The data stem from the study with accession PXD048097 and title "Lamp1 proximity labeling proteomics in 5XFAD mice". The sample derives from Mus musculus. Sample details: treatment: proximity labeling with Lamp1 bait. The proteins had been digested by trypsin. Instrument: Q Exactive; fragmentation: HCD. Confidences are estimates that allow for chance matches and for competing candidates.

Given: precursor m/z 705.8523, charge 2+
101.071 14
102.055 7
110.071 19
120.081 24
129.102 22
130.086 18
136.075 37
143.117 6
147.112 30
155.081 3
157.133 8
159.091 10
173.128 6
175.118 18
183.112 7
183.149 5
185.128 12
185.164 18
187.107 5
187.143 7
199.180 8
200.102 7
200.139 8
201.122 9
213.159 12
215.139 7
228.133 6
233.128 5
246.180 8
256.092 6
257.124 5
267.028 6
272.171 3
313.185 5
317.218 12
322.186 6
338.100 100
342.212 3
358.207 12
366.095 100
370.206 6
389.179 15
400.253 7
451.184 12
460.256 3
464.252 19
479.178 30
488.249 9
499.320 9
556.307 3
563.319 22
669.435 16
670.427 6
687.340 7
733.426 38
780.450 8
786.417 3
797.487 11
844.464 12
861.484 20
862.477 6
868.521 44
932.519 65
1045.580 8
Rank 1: C[Trioxidation]DVIAQGIVM[Oxidation]AVK
Conf.: 85%
Not ruled out: none close
Theoretical neutral mass: 1409.6894 Da
Precursor mass error: +0.4 ppm
Bonds covered: 10 of 12
Residues whose order the peaks leave open: C1-D2, G7-I8
Assigned peaks:
101.071 14 imm. Q
102.055 7 unknown
110.071 19 unknown
120.081 24 unknown
129.102 22 y1-18
130.086 18 y1-17
136.075 37 unknown
143.117 6 unknown
147.112 30 y1
155.081 3 unknown
157.133 8 int IA-28
159.091 10 unknown
173.128 6 unknown
175.118 18 unknown
183.112 7 unknown
183.149 5 unknown
185.128 12 int IA
185.164 18 int VI-28
187.107 5 unknown
187.143 7 unknown
199.180 8 unknown
200.102 7 int AQ
200.139 8 unknown
201.122 9 unknown
213.159 12 int VI
215.139 7 unknown
228.133 6 unknown
233.128 5 unknown
246.180 8 y2
256.092 6 unknown
257.124 5 int AQG
267.028 6 b2
272.171 3 unknown
313.185 5 int IAQ
317.218 12 y3
322.186 6 unknown
338.100 100 a3
342.212 3 unknown
358.207 12 unknown
366.095 100 b3
370.206 6 int IAQG
389.179 15 unknown
400.253 7 y4-64
451.184 12 a4
460.256 3 unknown
464.252 19 y4
479.178 30 b4
488.249 9 unknown
499.320 9 y5-64
556.307 3 unknown
563.319 22 y5
669.435 16 unknown
670.427 6 unknown
687.340 7 unknown
733.426 38 y7
780.450 8 unknown
786.417 3 unknown
797.487 11 y8-64
844.464 12 y8-17
861.484 20 y8
862.477 6 unknown
868.521 44 y9-64
932.519 65 y9
1045.580 8 unknown